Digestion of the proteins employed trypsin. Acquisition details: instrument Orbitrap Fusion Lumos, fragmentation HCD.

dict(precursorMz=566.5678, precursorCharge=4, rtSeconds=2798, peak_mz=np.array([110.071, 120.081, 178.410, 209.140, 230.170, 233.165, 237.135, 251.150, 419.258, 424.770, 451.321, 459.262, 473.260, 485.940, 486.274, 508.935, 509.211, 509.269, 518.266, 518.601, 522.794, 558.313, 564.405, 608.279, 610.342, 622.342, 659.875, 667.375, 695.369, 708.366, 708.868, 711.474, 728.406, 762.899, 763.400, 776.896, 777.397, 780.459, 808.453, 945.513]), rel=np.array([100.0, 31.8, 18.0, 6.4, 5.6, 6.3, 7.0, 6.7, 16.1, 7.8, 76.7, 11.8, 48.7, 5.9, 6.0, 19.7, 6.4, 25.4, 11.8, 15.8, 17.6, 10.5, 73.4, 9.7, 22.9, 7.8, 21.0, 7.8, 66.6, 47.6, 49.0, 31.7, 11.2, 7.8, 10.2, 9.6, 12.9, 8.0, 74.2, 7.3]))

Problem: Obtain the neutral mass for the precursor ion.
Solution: 2262.242 Da, found by subtracting 1.00728 from the m/z and multiplying the difference by 4.

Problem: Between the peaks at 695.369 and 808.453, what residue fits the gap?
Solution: Delta = 113.084; match: leucine or isoleucine (L/I) (residue mass 113.084).

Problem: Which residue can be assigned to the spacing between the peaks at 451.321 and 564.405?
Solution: They sit 113.084 apart, and that matches leucine or isoleucine (L/I) (residue mass 113.084).

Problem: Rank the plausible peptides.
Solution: [+304.2071]-NFELHVAQGDHFIK[+304.2071]
Estimated probability: 99%

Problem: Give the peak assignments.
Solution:
451.321	y1
564.405	y2
711.474	y3
424.770	y4^2+
610.342	y8^2+
659.875	y9^2+
728.406	y10^2+
485.940	y10^3+
419.258	b1
695.369	b3
808.453	b4
945.513	b5
473.260	b5^2+
522.794	b6^2+
558.313	b7^2+
622.342	b8^2+
708.366	b10^2+
776.896	b11^2+
518.266	b11^3+
667.375	a3
780.459	a4
209.140	int HV-CO
237.135	int HV
251.150	int LH
110.071	Imm-H
120.081	Imm-F
486.274	y10^3+ iso1
518.601	b11^3+ iso1
708.868	b10^2+ iso1
777.397	b11^2+ iso1

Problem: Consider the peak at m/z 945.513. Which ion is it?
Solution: At m/z 945.513: b5, corresponding to the first 5 residues (NFELH), charge 1+.